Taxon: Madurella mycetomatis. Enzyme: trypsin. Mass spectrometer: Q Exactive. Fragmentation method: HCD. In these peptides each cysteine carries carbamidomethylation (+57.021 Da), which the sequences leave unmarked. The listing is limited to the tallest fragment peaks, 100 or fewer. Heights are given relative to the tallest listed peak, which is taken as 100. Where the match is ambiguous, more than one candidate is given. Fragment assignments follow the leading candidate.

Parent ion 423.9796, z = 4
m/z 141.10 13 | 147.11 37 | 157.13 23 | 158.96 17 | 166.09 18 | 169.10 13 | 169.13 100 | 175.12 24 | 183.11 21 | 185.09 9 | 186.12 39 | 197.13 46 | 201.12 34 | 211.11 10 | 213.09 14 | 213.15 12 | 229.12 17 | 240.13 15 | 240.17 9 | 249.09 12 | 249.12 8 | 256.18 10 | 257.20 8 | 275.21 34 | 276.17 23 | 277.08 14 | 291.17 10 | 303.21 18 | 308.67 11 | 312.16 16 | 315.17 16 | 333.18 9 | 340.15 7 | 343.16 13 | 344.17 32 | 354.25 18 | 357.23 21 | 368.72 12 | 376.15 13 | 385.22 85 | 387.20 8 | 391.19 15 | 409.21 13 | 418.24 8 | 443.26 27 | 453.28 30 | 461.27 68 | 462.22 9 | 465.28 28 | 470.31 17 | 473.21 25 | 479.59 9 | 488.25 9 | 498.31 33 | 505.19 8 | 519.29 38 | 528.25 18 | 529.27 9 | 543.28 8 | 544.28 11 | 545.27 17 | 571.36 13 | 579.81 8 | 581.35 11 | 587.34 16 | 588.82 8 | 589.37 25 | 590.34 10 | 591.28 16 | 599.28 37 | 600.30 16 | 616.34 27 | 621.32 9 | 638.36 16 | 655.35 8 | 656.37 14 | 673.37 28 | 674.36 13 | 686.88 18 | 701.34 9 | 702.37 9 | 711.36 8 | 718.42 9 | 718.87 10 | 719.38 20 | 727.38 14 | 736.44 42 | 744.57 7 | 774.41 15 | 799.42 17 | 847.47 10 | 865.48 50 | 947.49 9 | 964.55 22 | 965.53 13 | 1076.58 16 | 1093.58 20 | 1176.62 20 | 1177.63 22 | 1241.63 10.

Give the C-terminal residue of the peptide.
Lysine, K.

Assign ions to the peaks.
y1 +K 147.11, y2 +K 275.21, y4 +GE 461.27, y5 +K 589.37, y5+++ 197.13, y6 +F 736.44, y6++ 368.72, y7 +E 865.48, y8 +V 964.55, y9 +E 1093.58, y12++ +PVM[Oxidation] 718.87, y12+++ 479.59, b5 453.28, y2-H2O 257.20, y4-H2O 443.26, y5-H2O 571.36, y6-H2O 718.42, y7-H2O 847.47, y9-NH3 1076.58, y10-CH4SO 1176.62, y12-CH4SO++ 686.88, y13-NH3++ 774.41, b3-NH3 240.13, b4-NH3++ 169.10, b7-H2O 711.36, b13-NH3++ 701.34, int KGE 315.17, int PVM[Oxidation] 344.17, int VM[Oxidation]E 376.15, int PVM[Oxidation]E 473.21, y10-CH4SO isotope 1177.63

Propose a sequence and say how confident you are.
AGKPVM[Oxidation]EVEFKGEKK, near certain

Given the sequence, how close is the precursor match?
With a calculated m/z of 423.9802, the error comes to -1.4 ppm.

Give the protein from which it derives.
Heat shock 70 kDa protein (MMYC01_202034, A0A175WDC7), residues 96 to 110.

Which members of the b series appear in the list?
b5.

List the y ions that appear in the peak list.
y1, y2, y4, y5, y6, y7, y8, y9 and y12.